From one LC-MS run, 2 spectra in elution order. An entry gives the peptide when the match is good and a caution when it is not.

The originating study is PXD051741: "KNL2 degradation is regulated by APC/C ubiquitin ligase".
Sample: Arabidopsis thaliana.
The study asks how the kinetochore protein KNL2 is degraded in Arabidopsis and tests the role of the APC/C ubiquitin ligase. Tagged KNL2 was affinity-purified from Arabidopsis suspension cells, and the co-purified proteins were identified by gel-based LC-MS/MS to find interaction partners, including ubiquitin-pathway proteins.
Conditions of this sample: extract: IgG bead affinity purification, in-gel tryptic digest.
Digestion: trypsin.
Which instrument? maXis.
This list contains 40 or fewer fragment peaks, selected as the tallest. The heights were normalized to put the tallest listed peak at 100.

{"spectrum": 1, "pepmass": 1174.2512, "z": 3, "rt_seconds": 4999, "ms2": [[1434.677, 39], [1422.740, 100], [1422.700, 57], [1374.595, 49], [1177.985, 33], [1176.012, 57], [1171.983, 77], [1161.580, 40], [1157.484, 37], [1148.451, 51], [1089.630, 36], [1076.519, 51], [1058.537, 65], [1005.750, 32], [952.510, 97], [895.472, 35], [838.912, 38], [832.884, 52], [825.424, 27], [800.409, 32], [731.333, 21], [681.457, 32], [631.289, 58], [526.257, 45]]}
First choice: none found

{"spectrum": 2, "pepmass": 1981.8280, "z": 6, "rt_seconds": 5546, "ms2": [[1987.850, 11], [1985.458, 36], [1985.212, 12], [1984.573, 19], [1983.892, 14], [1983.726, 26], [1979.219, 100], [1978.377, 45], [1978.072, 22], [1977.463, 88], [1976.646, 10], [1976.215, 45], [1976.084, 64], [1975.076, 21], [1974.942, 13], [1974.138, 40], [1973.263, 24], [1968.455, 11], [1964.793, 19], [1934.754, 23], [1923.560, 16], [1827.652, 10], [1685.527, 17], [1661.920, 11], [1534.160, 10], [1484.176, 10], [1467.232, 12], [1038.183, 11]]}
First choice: no peptide assigned